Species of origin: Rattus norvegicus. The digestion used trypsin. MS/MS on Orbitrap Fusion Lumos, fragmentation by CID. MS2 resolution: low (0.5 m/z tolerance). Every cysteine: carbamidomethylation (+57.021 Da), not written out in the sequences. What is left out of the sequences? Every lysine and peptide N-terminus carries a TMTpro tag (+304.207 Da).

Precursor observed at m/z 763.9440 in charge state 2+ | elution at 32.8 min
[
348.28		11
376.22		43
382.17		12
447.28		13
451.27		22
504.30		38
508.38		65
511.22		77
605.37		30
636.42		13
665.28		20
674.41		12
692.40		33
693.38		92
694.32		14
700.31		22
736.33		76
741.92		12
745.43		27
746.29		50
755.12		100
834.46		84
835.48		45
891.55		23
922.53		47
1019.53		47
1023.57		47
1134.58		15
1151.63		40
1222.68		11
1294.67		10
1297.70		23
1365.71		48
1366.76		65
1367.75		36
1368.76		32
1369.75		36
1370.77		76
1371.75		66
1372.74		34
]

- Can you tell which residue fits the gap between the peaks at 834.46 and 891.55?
  Gap of 57.09 observed, consistent with residue mass 57.02 for glycine (G).

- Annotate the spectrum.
  451.27 y1, 508.38 y2, 636.42 y3, 693.38 y4, 835.48 y6, 922.53 y7, 1023.57 y8, 1151.63 y9, 376.22 b1, 504.30 b2, 605.37 b3, 692.40 b4, 834.46 b6, 891.55 b7, 1019.53 b8, 1134.58 y9-NH3, 674.41 b4-H2O, 745.43 b5-H2O, 348.28 a1, 755.12 precursor-H2O++, 694.32 y4 isotope

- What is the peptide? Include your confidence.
  AQTSAAGQGK - almost certain, 99%